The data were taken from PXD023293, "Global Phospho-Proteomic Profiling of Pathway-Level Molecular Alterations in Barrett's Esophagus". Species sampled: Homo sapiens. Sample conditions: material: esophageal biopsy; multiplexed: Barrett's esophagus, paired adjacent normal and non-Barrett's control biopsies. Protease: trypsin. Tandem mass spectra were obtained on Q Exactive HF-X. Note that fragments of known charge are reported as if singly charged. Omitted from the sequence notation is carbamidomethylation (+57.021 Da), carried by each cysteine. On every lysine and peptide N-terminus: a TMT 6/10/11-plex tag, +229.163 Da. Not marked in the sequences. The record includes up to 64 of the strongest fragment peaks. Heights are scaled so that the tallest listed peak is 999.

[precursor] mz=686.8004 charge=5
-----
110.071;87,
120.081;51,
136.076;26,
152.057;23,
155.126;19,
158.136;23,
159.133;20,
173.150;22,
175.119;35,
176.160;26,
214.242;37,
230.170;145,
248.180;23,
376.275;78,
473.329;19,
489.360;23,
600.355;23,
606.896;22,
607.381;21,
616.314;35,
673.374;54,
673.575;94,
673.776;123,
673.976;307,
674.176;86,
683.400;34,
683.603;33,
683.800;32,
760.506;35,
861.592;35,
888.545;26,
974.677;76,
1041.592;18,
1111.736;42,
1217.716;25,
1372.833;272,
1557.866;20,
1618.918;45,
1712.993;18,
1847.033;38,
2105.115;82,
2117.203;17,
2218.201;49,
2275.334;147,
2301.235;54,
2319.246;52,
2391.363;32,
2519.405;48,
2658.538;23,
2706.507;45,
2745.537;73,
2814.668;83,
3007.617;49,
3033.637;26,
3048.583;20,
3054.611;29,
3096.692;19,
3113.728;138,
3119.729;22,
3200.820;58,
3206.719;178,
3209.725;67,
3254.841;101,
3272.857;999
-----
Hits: {"AAEDKCKQVEEELTHLQKK": "99%"}
PTMs: only the fixed ones
Precursor error: -0.6 ppm
Bonds covered: 10 of 18
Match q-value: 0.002
From protein: Isoform 2 of Tropomyosin alpha-4 chain (TPM4, P67936-2)
Location: 31-49
Precursor neutral mass: 3428.966 Da
Fragment matches: H immonium = 110.07 | intact tag = 230.17 | y1 = 376.28 | y6++ = 606.90 | b4 = 616.31 | precursor-NH3^5 = 683.40 | precursor-NH3^5 isotope = 683.60 | precursor-NH3^5 2nd isotope = 683.80 | y3 = 861.59 | y4 = 974.68 | y5 = 1111.74 | b8 = 1618.92 | y10 = 1712.99 | b10 = 1847.03 | b12 = 2105.12 | b13 = 2218.20 | b14-H2O = 2301.24 | b14 = 2319.25 | y15 = 2814.67